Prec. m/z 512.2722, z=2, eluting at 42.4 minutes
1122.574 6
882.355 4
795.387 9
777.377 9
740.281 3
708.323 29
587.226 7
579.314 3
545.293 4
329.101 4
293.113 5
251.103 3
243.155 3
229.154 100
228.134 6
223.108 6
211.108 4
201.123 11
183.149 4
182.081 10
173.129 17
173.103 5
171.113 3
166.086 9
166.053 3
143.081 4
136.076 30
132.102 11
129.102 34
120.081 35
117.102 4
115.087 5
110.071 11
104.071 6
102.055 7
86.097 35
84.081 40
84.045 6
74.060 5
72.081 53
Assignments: Imm-E-H2O = 84.045, Imm-K-NH3 = 84.081, Imm-L/I = 86.097, Imm-E = 102.055, y(1) = 132.102, Imm-Y = 136.076, a(2) = 223.108, y(2) = 229.154, b(2) = 251.103, b(5) = 579.314, b(7)-H2O = 777.377, b(7) = 795.387
Sequence: YSKSLSEPL [99%]
Mods: none | Theoretical neutral mass: 1022.5284 Da | Precursor error: +1.4 ppm | Intensity explained: 47% | Cleavages seen: 4 of 8 | Protein: Ubiquitin-associated protein 2 (UBAP2, Q5T6F2) | Residues: 567-575 | Order not shown by the fragments: Y1-S2, K3-L5, S6-E7

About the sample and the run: Species listed for the study: Homo sapiens and Human immunodeficiency virus 1. Conditions of this sample: strain: CD4.221-C*12:02; material: B lymphoblastoid cells; treatment: HIV-1 NL4-3 PolV472A infection; genotype: virus Pol V472A mutant; time: 3 days post infection; extract: HLA class I peptides (W6/32 immunoprecipitation); fraction: odd fraction pool. Data were acquired on peptides that had not been treated with a protease. Data were collected on Q Exactive HF.